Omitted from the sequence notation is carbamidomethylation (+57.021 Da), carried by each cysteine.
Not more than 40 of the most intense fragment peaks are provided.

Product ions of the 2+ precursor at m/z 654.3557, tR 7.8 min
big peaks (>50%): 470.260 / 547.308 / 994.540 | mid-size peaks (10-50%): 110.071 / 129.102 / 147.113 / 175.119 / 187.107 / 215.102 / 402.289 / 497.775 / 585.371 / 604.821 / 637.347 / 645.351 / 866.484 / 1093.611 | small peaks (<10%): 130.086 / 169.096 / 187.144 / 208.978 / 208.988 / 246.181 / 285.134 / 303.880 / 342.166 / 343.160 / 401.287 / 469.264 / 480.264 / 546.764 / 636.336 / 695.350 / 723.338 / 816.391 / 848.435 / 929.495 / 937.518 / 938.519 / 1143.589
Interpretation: VN[Deamidated]VGAGSHPNKVK (99%)
Precursor error: -1.9 ppm; Intensity explained: 64%; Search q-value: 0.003; Protein: Filamin-A (FLNA, P21333); Protein's organism: Homo sapiens; Neutral mass: 1306.697 Da
Assigned peaks:
mz,ion
147.11,y1
246.18,y2
585.37,y5
866.48,y8
937.52,y9
469.26,y9^2
994.54,y10
497.78,y10^2
1093.61,y11
547.31,y11^2
604.82,y12^2
215.10,b2
723.34,b8
129.10,y1-H2O
130.09,y1-NH3
1143.59,b12-H2O
187.11,a2
695.35,a8
645.35,precursor-H2O^2
343.16,internal N[Deamidated]VGA
110.07,imm(H)
938.52,y9 iso1

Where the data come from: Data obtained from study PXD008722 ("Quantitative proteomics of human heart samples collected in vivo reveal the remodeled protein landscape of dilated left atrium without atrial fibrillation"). Organism: Homo sapiens. Sample details: material: right atrium biopsy; clinical group: mitral valve regurgitation; fraction: 8. Proteins were subjected to digestion with trypsin. Data were collected with HCD fragmentation on Q Exactive.